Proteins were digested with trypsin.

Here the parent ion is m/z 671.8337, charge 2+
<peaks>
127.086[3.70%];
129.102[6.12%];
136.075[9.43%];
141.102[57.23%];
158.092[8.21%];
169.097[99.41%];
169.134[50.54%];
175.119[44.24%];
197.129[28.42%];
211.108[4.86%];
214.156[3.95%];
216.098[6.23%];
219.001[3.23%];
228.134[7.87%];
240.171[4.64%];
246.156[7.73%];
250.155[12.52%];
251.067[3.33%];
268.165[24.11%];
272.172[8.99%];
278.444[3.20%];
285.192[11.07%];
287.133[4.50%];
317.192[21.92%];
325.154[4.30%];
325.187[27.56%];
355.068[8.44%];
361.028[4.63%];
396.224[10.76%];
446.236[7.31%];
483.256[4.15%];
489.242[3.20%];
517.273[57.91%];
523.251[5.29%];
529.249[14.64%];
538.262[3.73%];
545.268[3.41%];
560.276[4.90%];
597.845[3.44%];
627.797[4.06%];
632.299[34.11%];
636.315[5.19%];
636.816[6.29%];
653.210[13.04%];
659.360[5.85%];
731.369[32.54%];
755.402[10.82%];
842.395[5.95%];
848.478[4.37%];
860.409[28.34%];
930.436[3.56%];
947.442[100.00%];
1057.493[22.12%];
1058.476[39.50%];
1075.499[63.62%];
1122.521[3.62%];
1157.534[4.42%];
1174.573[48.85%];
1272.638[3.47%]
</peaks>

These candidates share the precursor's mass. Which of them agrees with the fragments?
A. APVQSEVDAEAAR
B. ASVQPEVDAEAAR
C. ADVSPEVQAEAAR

A, i.e. APVQSEVDAEAAR. Counting the matched b and y ions gives 16 for A, 10 for B and 6 for C.

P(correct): 0.99
Marked peaks: a2 (141.102); y1-17 (158.092); b2 (169.097); int. PV-28 (169.134); y1 (175.119); int. PV (197.129); int. QS (216.098); int. VQ (228.134); a3 (240.171); y2 (246.156); b3-18 (250.155); b3 (268.165); y3 (317.192); int. PVQ (325.187); b4 (396.224); y4 (446.236); b5 (483.256); y5 (517.273); y10-18(2+) (529.249); y12-17(2+) (627.797); y6 (632.299); y12(2+) (636.315); y12(2+) iso1 (636.816); y7 (731.369); y8-18 (842.395); y8 (860.409); y9 (947.442); y10-18 (1057.493); y10-17 (1058.476); y10 (1075.499); y11-17 (1157.534); y11 (1174.573)